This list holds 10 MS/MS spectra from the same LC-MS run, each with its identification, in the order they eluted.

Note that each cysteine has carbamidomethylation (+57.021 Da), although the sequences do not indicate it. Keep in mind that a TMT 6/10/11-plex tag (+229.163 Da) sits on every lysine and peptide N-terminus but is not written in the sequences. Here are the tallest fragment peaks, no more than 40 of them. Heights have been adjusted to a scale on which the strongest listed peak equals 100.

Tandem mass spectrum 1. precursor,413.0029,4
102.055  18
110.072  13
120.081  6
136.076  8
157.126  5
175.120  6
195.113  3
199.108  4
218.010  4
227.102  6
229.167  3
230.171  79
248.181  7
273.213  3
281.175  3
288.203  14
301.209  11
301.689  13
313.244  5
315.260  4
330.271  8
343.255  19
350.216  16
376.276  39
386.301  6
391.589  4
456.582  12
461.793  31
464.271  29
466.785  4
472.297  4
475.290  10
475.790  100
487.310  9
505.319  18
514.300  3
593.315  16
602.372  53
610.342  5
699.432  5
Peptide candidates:
* AYEKPPEK, probability 0.99
Formula: C68[13C]12H128N13[15N]3O20; Error: +1.2 ppm; Species: Rattus norvegicus
Peak assignments:
102.055 → imm(E)
136.076 → imm(Y)
195.113 → internal PP
199.108 → internal PE-CO
227.102 → internal PE
230.171 → intact tag
273.213 → a1
301.209 → b1
301.689 → y3++
350.216 → y4++
376.276 → y1
464.271 → b2
466.785 → b4-H2O++
475.790 → b4++
487.310 → y2-H2O
505.319 → y2
593.315 → b3
602.372 → y3
699.432 → y4

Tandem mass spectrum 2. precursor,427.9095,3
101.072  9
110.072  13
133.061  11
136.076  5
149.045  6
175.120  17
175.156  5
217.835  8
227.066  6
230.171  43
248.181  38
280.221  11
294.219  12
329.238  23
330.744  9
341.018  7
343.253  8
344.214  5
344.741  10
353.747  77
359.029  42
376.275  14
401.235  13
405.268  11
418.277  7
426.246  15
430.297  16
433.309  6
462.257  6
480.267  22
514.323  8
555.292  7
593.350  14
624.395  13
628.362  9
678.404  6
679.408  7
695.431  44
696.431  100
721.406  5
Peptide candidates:
* GNINVEGPPR, probability 0.90
Formula: C52[13C]4H93N16[15N]O17; Error: +2.1 ppm; Species: Rattus norvegicus
Peak assignments:
175.120 → y1
230.171 → intact tag
401.235 → b2
426.246 → y4
514.323 → b3
555.292 → y5
628.362 → b4

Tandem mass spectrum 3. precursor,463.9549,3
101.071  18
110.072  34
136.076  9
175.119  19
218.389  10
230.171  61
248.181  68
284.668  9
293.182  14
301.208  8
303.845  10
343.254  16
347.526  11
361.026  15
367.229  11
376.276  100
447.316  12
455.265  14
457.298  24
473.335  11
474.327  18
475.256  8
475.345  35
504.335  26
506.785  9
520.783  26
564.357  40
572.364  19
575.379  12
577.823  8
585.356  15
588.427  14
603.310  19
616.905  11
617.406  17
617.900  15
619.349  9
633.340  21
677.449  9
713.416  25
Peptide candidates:
* LNQQLTSK, probability 0.99
Formula: C55[13C]8H110N14[15N]2O18; Error: +2.6 ppm; Species: Rattus norvegicus
Peak assignments:
101.071 → imm(Q)
230.171 → intact tag
343.254 → b1
376.276 → y1
457.298 → b2
564.357 → y3
585.356 → b3
713.416 → b4

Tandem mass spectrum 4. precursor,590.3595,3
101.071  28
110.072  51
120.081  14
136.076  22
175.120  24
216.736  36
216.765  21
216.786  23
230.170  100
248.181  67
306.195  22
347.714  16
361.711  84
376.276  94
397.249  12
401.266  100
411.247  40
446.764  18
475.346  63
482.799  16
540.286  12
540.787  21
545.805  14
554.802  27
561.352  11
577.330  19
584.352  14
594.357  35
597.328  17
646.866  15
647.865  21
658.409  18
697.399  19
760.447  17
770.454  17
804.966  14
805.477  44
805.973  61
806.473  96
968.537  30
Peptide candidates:
* VKDYGCLVK, probability 0.98
Formula: C72[13C]12H140N15[15N]3O20S; Error: +2.3 ppm
Peak assignments:
136.076 → imm(Y)
230.170 → intact tag
376.276 → y1
401.266 → b3++
475.346 → y2
482.799 → b4++
584.352 → prec-H2O+++
647.865 → b7++
697.399 → b8++
805.477 → y5
968.537 → y6

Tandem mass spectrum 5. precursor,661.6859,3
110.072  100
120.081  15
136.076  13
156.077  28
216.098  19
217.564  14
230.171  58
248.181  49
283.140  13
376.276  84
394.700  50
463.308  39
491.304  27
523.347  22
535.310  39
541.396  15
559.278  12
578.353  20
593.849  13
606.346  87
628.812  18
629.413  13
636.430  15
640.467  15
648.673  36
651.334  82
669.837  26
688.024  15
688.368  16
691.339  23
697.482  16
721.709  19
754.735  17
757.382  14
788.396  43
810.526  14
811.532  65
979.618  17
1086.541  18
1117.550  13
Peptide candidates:
* YAEHQTDCLIFK, probability 0.90
Formula: C84[13C]8H141N19[15N]2O25S; Error: +1.1 ppm; Species: Rattus norvegicus
Peak assignments:
110.072 → imm(H)
120.081 → imm(F)
136.076 → imm(Y)
230.171 → intact tag
376.276 → y1
523.347 → y2
636.430 → y3

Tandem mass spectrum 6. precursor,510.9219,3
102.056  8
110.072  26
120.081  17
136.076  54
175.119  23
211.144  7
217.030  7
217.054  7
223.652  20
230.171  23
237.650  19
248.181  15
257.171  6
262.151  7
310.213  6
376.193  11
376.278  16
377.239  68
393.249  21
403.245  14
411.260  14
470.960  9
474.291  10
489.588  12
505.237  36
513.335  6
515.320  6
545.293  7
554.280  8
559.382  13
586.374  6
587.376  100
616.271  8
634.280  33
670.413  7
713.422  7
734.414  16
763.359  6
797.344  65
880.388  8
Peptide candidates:
* FPLM(+15.99)YEENSR, probability 0.99
Formula: C65[13C]4H104N15[15N]O21S; Error: +3.4 ppm
Peak assignments:
102.056 → imm(E)
120.081 → imm(F)
136.076 → imm(Y)
175.119 → y1
211.144 → internal PL
230.171 → intact tag
262.151 → y2
376.193 → y3
377.239 → b1
474.291 → b2
489.588 → prec-CH4SO+++
505.237 → y4
559.382 → a3
587.376 → b3
616.271 → y5-H2O
634.280 → y5
670.413 → b4-CH4SO
734.414 → b4
797.344 → y6

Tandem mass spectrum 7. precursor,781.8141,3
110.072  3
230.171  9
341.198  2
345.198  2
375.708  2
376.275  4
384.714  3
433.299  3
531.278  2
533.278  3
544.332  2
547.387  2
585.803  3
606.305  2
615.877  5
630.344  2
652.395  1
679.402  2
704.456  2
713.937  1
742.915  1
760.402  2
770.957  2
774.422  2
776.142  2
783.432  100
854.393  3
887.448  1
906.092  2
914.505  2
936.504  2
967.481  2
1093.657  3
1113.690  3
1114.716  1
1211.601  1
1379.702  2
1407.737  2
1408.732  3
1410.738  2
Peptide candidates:
* STDQVIKPVNVGALSK, probability 0.90
Formula: C96[13C]12H186N23[15N]3O30; Error: +2.7 ppm; Species: Rattus norvegicus
Peak assignments:
230.171 → intact tag
376.275 → y1
533.278 → b3
615.877 → b7++
704.456 → y5
713.937 → b9++
760.402 → b5
770.957 → b10++
776.142 → prec-NH3+++
906.092 → y13++
1113.690 → y9

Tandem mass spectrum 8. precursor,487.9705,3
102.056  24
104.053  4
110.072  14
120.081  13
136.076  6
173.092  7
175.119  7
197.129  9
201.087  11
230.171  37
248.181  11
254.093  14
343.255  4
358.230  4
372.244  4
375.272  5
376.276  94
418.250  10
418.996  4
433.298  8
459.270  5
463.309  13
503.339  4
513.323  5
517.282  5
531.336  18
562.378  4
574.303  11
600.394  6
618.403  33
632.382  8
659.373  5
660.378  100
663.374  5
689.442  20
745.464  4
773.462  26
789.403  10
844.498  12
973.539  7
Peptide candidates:
* TSLEIAELK, probability 0.99
Formula: C60[13C]8H118N12[15N]2O20; Error: +2.8 ppm; Species: Rattus norvegicus
Peak assignments:
102.056 → imm(E)
173.092 → internal AE-CO
201.087 → internal AE
230.171 → intact tag
376.276 → y1
418.250 → b2
503.339 → a3
513.323 → b3-H2O
531.336 → b3
600.394 → y3-H2O
618.403 → y3
632.382 → a4
660.378 → b4
689.442 → y4
745.464 → a5
773.462 → b5
844.498 → b6
973.539 → b7

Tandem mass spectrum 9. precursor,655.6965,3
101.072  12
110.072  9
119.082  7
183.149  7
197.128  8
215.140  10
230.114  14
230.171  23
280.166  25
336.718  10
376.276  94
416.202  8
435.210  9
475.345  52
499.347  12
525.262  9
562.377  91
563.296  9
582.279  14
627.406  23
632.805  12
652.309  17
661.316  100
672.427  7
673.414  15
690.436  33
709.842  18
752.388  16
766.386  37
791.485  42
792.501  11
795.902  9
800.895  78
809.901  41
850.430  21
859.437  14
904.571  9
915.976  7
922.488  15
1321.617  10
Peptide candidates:
* IGVQLTDSPYVVASMR, probability 0.90
Formula: C84[13C]4H146N21[15N]O26S; Error: +3.7 ppm
Peak assignments:
101.072 → imm(Q)
230.171 → intact tag
499.347 → b3
563.296 → y5
627.406 → b4
661.316 → y12-NH3++
922.488 → y8
Likely interfering peptide: REEEEFNTGPLSVLTQSVK/4 at m/z 656.11, with y1 376.276, y2 475.345, y3 562.377, y4 690.436, y5 791.485, y6 904.571, b9 1321.617

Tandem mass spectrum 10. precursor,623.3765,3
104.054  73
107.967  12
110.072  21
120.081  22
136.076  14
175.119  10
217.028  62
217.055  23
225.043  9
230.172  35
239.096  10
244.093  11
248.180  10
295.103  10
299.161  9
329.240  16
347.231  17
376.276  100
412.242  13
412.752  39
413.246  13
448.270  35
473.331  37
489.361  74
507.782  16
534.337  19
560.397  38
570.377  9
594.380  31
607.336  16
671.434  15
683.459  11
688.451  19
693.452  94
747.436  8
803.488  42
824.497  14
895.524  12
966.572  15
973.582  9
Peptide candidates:
* VPPAVMAAVDQALK, probability 0.99
Formula: C79[13C]8H148N18[15N]2O22S; Error: +3.7 ppm
Peak assignments:
104.054 → imm(M)
230.172 → intact tag
244.093 → internal DQ
329.240 → b1
376.276 → y1
489.361 → y2
560.397 → y3
594.380 → b4
671.434 → y4-NH3
688.451 → y4
693.452 → b5
803.488 → y5
824.497 → b6
895.524 → b7
966.572 → b8
973.582 → y7

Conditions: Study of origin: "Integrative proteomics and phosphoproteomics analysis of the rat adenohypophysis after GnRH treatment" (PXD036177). Sample organism: Rattus norvegicus. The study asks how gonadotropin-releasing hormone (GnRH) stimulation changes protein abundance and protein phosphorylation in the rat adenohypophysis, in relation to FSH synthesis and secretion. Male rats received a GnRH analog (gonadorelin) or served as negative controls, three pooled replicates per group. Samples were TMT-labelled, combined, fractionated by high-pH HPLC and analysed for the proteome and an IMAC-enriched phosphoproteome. Sample details: material: adenohypophysis; multiplexed conditions: negative control and GnRH (gonadorelin) treated. Digestion enzyme: trypsin. Spectra were acquired by HCD fragmentation; the instrument was Q Exactive HF.